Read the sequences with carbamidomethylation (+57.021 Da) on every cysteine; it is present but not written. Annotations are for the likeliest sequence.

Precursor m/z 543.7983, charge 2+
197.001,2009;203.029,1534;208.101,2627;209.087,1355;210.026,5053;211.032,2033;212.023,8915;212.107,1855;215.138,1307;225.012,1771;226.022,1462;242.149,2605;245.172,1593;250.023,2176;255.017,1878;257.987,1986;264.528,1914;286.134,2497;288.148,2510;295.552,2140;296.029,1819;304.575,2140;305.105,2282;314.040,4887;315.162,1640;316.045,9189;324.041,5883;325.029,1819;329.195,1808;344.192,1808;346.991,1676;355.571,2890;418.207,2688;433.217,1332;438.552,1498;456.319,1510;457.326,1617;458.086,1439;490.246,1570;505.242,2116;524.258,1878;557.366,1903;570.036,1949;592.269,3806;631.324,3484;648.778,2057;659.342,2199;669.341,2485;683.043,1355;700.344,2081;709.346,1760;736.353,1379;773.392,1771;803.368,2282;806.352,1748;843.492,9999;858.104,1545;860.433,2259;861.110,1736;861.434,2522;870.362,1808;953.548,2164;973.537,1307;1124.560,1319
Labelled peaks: 418.207 is y3+ +QDR, 659.342 is y5+ +QL, 773.392 is y6+ +N, 860.433 is y7+ +S
Top hit: ILSNQLQDR, probable, 90%
Precursor error: -0.8 ppm | Intensity explained: 6% | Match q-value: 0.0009 | Source protein: Protein IBD2 (IBD2, P53892) | Position in protein: 40-48 | Taxon: Saccharomyces cerevisiae | Precursor neutral mass: 1085.582 Da

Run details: Origin (species): Saccharomyces cerevisiae. Conditions of this sample: material: cells; treatment: GFP-Trap pull-down of NS-mtGFP; medium: SLac-Ura with 0.5% galactose; time: 20 h growth; extract: on-bead tryptic digest. Digestion was done with trypsin. The instrument was impact II. Fragment peaks have been charge-reduced to 1+ wherever their charge could be determined.